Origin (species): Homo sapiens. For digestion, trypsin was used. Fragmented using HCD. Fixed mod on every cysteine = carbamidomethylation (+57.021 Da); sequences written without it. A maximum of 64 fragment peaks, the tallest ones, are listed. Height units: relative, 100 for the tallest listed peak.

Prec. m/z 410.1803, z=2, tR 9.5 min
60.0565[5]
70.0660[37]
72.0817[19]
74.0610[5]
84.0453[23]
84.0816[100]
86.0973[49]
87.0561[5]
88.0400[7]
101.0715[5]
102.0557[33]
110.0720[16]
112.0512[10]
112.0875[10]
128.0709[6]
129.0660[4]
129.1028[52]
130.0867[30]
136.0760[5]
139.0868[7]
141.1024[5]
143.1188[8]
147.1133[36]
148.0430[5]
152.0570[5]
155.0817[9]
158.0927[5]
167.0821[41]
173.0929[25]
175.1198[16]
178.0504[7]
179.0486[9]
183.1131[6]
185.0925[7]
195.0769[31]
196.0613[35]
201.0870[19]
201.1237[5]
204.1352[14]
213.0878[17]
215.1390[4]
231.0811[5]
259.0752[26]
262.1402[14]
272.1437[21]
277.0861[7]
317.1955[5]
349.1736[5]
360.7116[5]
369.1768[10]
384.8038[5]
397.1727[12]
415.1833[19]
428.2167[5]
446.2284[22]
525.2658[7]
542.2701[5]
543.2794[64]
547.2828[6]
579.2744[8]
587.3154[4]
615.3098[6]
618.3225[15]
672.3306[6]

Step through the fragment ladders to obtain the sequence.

Converting the precursor at m/z 410.1803 (2+) to neutral mass gives 818.346 Da.

y ladder (C-terminus first), start = water + proton (19.018):
y1 147.1133: +128.0955 = K
y2 262.1402: +115.0269 = D
y3 349.1736: +87.0334 = S
y4 446.2284: +97.0548 = P
y5 543.2794: +97.0510 = P
Remainder from the last y ion to MH+: 276.07 = possibly E + M(+15.99) (order not shown)

That gives <276.07>PPSDK; these steps do not settle the rest.

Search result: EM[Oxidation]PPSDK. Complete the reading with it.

Gap 276.07 -> EM[Oxidation] (276.078)
Its calculated mass is 818.348 Da, and the precursor gives 818.346.

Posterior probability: 99%
Marked peaks: 70.0660: immonium P, 84.0453: immonium E-H2O, 84.0816: immonium K-NH3, 88.0400: immonium D, 102.0557: a(1)+, 129.1028: y(1)-H2O+, 130.0867: y(1)-NH3+, 147.1133: y(1)+, 213.0878: b(2)-CH4SO+, 259.0752: b(2)-H2O+, 262.1402: y(2)+, 272.1437: y(5)++, 277.0861: b(2)+, 349.1736: y(3)+, 397.1727: internal-PPSD, 428.2167: y(4)-H2O+, 446.2284: y(4)+, 525.2658: y(5)-H2O+, 543.2794: y(5)+